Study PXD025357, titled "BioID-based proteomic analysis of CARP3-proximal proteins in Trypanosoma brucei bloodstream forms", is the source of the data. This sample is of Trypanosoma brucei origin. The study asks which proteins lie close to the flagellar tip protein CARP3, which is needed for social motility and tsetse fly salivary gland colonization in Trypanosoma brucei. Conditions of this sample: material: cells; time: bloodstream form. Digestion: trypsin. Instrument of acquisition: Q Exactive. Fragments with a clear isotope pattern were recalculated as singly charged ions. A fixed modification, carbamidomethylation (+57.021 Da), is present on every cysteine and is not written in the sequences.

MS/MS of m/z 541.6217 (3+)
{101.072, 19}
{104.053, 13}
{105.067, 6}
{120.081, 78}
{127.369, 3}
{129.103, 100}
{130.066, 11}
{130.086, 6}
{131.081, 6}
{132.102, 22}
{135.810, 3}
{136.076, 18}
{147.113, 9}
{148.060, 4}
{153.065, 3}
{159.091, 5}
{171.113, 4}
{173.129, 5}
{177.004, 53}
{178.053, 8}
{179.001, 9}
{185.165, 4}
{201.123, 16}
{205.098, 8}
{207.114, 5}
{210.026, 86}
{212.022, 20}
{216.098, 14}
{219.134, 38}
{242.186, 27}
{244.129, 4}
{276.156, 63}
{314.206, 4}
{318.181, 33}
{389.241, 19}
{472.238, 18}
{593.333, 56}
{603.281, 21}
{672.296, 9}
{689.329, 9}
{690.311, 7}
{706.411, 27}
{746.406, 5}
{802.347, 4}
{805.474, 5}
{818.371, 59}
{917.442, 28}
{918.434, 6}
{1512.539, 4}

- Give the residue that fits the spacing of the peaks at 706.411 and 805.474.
  Spacing 99.063 -> valine (V), residue mass 99.068.

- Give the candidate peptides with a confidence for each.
  1. KDDLMSQVLGFIKE, probability 0.99

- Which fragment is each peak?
  101.072 immonium Q, 104.053 immonium M, 120.081 immonium F, 130.066 y2-NH3++, 148.060 y1, 171.113 internal-LG, 205.098 internal-GF, 216.098 internal-SQ, 242.186 internal-IK, 244.129 b2, 276.156 y2, 318.181 internal-LGF, 389.241 y3, 472.238 b4, 593.333 y5, 603.281 b5, 672.296 b6-H2O, 690.311 b6, 706.411 y6, 805.474 y7, 818.371 b7, 917.442 b8